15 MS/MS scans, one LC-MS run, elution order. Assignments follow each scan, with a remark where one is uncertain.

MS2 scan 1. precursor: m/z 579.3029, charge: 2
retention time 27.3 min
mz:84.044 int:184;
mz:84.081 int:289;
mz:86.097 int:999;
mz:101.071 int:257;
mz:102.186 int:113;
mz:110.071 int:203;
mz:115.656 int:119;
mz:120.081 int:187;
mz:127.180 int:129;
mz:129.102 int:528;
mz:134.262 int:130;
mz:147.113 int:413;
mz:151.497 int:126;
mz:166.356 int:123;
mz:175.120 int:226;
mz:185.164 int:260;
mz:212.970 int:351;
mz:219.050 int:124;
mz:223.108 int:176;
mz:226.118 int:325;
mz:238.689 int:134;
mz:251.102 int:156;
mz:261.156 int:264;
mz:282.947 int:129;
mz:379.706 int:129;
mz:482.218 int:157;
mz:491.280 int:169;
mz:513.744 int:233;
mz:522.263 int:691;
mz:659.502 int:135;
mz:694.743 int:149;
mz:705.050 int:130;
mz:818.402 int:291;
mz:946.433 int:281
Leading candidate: unassigned

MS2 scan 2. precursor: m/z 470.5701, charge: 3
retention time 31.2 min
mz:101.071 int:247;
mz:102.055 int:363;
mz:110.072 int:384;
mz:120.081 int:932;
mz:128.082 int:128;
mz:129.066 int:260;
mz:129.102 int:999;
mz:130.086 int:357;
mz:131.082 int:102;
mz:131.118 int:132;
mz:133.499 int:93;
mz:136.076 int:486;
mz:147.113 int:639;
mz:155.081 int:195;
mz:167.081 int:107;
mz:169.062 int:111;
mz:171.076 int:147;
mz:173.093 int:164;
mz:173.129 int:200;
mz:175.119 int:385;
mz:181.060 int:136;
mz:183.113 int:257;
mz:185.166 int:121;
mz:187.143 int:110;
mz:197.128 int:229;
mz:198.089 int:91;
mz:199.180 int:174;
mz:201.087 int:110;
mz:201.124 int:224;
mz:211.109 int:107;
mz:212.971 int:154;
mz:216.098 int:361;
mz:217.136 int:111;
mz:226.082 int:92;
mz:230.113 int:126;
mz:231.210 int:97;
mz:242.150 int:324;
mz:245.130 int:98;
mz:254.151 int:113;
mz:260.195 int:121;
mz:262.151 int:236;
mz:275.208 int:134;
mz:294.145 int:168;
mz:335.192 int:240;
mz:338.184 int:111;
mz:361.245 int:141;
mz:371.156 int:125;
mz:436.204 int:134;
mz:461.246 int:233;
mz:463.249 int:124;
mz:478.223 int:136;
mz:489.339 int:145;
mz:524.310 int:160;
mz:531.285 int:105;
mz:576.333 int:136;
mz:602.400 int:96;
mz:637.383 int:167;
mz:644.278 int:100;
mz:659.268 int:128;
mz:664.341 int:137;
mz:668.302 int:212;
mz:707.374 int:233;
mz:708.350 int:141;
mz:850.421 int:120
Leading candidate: no peptide assigned

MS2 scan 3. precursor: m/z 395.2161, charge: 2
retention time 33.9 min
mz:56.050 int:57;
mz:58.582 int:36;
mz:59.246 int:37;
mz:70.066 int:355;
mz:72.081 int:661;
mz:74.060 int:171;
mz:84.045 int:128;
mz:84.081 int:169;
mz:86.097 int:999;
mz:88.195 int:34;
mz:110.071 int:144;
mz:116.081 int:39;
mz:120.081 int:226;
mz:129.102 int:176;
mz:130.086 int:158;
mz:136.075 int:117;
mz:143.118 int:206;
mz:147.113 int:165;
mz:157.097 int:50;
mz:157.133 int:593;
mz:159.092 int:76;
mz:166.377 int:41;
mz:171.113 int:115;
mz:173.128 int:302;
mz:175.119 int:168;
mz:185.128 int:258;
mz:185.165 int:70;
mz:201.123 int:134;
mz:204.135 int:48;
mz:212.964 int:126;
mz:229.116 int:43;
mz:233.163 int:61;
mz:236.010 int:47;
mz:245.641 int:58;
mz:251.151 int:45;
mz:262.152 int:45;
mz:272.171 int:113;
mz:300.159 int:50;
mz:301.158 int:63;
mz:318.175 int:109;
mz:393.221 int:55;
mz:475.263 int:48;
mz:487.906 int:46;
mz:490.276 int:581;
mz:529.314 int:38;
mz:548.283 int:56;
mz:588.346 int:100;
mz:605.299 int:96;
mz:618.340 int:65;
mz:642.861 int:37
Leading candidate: no confident match

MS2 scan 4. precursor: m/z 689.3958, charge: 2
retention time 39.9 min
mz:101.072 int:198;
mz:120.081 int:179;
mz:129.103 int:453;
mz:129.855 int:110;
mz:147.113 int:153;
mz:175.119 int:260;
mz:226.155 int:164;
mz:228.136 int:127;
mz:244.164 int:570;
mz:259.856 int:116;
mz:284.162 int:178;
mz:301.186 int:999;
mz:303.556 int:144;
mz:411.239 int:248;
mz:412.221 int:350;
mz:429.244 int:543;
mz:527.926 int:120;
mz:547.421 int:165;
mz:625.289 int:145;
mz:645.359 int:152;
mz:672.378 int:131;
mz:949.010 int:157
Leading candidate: unidentified

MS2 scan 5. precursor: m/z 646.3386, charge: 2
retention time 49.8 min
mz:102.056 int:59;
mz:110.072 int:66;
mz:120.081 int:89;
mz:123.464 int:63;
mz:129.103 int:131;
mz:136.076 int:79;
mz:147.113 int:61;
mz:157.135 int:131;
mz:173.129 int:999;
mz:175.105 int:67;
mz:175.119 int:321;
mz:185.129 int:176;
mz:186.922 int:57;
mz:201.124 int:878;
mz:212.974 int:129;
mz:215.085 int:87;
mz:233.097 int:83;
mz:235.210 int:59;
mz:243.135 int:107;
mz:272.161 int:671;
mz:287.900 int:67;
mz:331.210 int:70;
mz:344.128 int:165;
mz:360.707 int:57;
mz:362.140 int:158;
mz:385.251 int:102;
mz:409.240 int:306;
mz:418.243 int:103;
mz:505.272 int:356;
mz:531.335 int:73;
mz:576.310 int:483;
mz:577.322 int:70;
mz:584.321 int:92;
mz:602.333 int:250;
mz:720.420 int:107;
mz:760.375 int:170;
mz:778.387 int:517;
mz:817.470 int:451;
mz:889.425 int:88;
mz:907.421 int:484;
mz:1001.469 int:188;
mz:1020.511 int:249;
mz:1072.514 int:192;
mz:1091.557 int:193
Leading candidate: ISALDMSNKAGGK
P(correct): 45%
Alternatives: none
Fragment matches:
mz,ion
129.103,y1-H2O
147.113,y1
157.135,internal AL-CO
173.129,a2
185.129,internal AL
201.124,b2
272.161,b3
385.251,b4
889.425,y9-H2O
907.421,y9
1020.511,y10
1091.557,y11

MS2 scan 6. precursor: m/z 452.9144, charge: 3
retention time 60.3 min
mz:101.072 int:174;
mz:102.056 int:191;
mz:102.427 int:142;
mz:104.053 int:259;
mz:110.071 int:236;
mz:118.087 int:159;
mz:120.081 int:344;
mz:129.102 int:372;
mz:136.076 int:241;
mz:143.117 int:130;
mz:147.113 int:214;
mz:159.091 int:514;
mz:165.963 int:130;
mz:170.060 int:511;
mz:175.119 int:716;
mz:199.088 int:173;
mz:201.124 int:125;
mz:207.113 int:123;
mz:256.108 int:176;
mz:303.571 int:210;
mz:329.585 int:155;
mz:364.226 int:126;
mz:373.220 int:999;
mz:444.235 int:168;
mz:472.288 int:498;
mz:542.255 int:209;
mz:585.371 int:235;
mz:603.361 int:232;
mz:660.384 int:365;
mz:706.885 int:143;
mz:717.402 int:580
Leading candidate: no confident match

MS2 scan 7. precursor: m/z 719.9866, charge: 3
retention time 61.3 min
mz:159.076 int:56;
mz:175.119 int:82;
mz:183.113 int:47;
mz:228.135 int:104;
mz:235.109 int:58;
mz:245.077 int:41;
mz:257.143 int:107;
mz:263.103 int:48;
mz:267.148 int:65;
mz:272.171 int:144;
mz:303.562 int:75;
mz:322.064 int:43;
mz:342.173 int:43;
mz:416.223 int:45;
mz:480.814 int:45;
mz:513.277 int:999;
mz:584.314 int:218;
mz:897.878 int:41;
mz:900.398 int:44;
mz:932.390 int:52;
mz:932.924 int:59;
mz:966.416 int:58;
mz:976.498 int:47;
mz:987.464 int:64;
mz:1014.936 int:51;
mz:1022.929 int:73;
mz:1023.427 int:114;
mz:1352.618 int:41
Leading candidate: TPSGSEASSNPSEPTDTPGSPR
P(correct): 60%
Alternatives: none
Fragment matches:
mz,ion
159.076,internal AS
175.119,y1
257.143,y5²⁺
272.171,y2
342.173,y3-NH3
416.223,y4
513.277,y5

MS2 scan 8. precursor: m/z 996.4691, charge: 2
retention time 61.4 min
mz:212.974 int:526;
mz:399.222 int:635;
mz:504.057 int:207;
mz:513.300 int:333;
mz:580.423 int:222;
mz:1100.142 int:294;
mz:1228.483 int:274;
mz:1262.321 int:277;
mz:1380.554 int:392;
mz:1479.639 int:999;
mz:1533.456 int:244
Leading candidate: ERAREDAQEIADTTSGDK
P(correct): 35%
Alternatives: none
Fragment matches:
mz,ion
1479.639,y14

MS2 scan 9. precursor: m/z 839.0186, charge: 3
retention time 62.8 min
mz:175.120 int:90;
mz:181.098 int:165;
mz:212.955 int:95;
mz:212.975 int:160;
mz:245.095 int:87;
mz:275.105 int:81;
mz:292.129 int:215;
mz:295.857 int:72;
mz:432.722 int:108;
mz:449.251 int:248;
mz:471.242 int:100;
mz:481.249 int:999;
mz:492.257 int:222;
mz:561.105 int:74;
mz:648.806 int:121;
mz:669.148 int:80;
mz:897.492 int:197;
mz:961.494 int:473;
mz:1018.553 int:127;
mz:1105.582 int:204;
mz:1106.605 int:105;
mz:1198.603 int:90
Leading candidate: no confident match

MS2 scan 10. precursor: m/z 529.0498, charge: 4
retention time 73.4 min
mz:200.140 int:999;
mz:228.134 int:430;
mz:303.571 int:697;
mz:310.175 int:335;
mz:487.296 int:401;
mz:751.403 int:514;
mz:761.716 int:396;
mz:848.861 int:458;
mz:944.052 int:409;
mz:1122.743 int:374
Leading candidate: NLAEKAPALVNAAVTYSKPR
P(correct): 60%
Alternatives: none
Fragment matches:
mz,ion
200.140,a2
228.134,b2
487.296,y4
751.403,y6

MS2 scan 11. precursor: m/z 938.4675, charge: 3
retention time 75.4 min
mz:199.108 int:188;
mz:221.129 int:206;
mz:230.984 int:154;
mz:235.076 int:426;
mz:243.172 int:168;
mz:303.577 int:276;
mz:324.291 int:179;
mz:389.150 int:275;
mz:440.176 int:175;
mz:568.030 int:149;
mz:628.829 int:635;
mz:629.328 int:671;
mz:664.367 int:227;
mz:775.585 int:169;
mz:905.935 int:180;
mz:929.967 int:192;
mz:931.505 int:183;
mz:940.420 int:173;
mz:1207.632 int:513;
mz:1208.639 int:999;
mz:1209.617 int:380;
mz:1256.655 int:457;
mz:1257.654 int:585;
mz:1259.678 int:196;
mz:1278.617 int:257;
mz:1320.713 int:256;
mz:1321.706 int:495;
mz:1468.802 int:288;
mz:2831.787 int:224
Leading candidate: unknown

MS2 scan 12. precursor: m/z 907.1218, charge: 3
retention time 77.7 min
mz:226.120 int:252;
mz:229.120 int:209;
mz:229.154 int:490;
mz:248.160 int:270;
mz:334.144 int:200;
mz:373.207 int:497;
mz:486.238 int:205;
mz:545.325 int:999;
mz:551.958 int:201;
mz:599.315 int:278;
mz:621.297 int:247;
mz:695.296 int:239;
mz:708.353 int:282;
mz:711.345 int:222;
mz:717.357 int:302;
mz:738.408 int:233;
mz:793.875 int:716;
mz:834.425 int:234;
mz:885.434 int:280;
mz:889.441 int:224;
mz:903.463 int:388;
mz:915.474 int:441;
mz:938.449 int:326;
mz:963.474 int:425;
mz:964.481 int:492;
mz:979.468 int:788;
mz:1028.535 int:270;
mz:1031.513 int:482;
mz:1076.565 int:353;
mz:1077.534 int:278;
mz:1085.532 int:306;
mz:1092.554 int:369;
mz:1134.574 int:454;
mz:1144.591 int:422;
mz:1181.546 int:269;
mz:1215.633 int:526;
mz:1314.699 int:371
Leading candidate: no reliable match

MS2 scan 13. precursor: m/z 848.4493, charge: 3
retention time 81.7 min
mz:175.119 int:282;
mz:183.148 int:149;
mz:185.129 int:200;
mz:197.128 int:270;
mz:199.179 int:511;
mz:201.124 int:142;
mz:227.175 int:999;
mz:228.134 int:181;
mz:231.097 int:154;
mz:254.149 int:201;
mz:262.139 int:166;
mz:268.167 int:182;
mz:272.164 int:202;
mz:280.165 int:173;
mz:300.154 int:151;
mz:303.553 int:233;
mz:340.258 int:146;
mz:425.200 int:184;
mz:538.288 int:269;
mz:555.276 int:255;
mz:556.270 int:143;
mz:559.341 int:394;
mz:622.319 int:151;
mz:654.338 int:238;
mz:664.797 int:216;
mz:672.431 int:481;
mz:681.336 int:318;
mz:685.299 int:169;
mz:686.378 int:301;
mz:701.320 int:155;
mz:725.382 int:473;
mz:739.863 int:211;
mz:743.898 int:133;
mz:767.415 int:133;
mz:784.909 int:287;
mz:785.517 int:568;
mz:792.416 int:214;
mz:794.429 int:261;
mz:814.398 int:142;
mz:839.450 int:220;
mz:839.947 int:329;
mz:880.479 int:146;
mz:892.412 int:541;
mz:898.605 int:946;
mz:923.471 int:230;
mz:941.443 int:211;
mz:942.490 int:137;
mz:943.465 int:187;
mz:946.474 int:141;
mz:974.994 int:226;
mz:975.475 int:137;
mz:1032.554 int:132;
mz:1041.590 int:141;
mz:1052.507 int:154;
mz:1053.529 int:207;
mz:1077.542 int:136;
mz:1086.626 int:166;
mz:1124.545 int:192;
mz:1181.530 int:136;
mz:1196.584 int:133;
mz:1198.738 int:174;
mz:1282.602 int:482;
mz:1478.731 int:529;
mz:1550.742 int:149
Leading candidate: unknown

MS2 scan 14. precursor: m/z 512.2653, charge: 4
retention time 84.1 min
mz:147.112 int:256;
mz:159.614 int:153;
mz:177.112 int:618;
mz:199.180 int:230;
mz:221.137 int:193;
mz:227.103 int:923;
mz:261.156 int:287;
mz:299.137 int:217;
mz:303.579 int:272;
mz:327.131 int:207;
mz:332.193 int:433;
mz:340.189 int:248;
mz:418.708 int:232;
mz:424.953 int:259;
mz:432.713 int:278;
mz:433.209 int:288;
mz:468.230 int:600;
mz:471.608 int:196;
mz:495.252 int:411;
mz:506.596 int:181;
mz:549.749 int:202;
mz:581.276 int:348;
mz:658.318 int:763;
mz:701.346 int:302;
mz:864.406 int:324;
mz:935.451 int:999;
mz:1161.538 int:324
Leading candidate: no reliable match

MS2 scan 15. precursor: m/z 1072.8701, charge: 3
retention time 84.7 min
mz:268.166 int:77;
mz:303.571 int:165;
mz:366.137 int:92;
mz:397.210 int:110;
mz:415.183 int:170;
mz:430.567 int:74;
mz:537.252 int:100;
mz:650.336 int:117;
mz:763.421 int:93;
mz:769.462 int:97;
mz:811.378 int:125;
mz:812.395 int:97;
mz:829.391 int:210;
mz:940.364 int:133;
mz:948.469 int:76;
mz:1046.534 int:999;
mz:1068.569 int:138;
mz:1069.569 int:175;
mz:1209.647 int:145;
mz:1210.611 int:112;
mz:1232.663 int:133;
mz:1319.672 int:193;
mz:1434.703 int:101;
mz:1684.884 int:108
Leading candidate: unknown

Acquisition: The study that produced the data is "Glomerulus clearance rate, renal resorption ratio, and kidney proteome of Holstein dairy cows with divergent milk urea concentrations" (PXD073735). Source species: Bos taurus. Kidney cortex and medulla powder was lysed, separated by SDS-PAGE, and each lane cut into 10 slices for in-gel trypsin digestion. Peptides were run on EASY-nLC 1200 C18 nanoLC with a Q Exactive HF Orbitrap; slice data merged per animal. Sample details: strain: German Holstein; material: kidney cortex and medulla; medium: total mixed ration, 15% crude protein. The digest was prepared with trypsin. Tandem mass spectra were obtained on Q Exactive HF.